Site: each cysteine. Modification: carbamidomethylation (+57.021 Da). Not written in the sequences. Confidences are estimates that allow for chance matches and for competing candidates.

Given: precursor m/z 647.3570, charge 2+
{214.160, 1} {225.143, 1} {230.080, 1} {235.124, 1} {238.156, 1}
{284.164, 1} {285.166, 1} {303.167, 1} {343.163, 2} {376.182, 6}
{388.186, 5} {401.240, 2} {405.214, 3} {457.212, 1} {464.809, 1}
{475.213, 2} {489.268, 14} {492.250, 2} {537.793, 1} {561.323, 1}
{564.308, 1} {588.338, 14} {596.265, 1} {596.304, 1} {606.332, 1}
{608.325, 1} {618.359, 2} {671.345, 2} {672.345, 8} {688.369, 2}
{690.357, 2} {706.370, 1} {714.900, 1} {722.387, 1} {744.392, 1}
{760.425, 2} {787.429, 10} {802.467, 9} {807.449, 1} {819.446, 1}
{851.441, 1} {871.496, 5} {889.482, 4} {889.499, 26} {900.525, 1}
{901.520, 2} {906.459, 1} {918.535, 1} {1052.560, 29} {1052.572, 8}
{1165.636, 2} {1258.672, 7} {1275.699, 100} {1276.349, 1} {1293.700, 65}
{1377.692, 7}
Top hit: QLYSK(+86.04)VINDK 90%
PTMs: hydroxyisobutyrylation on K5; Elemental formula: C58H96N14O19; Precursor error: +1.4 ppm; Intensity explained: 54%; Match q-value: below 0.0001; Protein's organism: Mus musculus; Neutral mass: 1292.699 Da
Ions assigned: 343.163 [internal IND], 376.182 [y3], 388.186 [b3-NH3], 401.240 [internal SK(+86.04)V], 405.214 [b3], 475.213 [b4-NH3], 489.268 [y4], 492.250 [b4], 588.338 [y5], 688.369 [b5-H2O], 706.370 [b5], 787.429 [b6-H2O], 802.467 [y6], 871.496 [y7-H2O], 889.499 [y7], 900.525 [b7-H2O], 918.535 [b7], 1052.560 [y8], 1165.636 [y9], 1293.700 [precursor]

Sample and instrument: Organism: Mus musculus. Sample details: material: kidney. The peptides result from digestion with trypsin. Instrument of acquisition: timsTOF Pro. Note that fragments of known charge are reported as if singly charged.